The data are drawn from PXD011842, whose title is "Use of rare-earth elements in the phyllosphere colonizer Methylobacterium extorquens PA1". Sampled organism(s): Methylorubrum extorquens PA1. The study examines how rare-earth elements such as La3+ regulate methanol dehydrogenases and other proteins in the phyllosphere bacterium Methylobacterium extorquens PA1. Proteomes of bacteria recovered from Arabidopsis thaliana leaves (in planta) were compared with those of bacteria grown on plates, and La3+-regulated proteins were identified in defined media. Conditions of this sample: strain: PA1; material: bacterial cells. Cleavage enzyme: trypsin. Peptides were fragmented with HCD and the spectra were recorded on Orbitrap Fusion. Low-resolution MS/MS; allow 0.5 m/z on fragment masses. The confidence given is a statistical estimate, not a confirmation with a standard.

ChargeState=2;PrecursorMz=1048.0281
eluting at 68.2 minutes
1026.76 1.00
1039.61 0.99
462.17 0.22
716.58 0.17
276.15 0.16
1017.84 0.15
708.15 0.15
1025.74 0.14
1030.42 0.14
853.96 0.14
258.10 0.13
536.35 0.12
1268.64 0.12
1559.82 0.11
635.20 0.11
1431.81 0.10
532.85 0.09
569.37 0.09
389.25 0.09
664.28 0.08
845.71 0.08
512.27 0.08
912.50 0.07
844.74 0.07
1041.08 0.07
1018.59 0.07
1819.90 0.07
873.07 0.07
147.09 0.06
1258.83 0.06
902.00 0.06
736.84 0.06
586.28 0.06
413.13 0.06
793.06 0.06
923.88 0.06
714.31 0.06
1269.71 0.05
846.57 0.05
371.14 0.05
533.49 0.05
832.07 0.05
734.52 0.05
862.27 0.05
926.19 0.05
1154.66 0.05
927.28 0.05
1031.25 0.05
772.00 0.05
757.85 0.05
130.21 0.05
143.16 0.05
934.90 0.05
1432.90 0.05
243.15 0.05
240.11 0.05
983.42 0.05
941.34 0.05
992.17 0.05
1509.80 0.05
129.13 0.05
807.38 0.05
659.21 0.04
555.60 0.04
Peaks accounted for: [(147.09, "y1 +K"), (276.15, "y2 +E"), (389.25, "y3 +I"), (536.35, "y4 +F"), (664.28, "y5 +Q"), (1509.80, "y13"), (586.28, "b5"), (912.50, "b9"), (1025.74, "b10 +L"), (1154.66, "b11 +E"), (1268.64, "b12 +N"), (635.20, "b12++"), (1431.81, "b13 +Y"), (716.58, "b13++"), (1559.82, "b14 +Q"), (853.96, "b15++ +F"), (1819.90, "b16 +I"), (129.13, "y1-H2O"), (130.21, "y1-NH3"), (258.10, "y2-H2O"), (569.37, "b5-NH3"), (1269.71, "b12 isotope"), (1432.90, "b13 isotope")]
Proposed peptide: (carb)-TVGERGPATLENYQFIEK (0.80)
Precursor neutral mass: 2094.042 Da